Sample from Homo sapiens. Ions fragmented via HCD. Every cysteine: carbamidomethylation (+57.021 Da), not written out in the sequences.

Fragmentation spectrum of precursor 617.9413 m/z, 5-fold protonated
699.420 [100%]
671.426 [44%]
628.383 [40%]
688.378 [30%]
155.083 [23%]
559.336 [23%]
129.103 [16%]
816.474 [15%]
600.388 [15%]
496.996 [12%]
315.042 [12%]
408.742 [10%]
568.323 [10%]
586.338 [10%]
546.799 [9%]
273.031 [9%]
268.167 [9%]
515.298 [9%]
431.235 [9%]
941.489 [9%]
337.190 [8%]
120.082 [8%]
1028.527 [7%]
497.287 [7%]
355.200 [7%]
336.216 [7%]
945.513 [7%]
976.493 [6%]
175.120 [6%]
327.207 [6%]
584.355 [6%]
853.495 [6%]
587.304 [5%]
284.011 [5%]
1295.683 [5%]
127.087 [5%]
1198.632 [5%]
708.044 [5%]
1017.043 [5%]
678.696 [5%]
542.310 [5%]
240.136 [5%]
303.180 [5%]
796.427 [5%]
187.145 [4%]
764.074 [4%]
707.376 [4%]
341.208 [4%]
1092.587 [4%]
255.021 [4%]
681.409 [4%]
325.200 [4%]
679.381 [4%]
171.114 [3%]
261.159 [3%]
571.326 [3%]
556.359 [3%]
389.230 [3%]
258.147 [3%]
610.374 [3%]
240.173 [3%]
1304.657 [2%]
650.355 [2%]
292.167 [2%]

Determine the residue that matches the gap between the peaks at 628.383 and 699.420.
Here the gap is 71.037, a match for alanine (A) with its residue mass of 71.037.

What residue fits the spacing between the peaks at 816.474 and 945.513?
Observed 129.039, residue mass 129.043, matched to glutamate (E).

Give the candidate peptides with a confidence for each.
SRGLTLAPGLSPARPLFGSDFEKEKQQR (99%)

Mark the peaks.
immonium F 120.082 | internal PG-28 127.087 | internal PG 155.083 | internal GL 171.114 | y1 175.120 | internal EK-18 240.136 | internal EK 258.147 | internal PGL 268.167 | y2 303.180 | internal PAR 325.200 | b7-18^2+ 341.208 | internal PGLS 355.200 | y6^2+ 408.742 | y3 431.235 | b5-18 497.287 | b5 515.298 | y4-17 542.310 | y8^2+ 546.799 | y4 559.336 | a6 600.388 | b6-18 610.374 | b6 628.383 | a7 671.426 | b7-18 681.409 | y5 688.378 | b7 699.420 | y18^3+ 707.376 | y20^3+ 764.074 | y21^3+ 796.427 | y6 816.474 | b9 853.495 | y7 945.513 | y17^2+ 1017.043 | y8 1092.587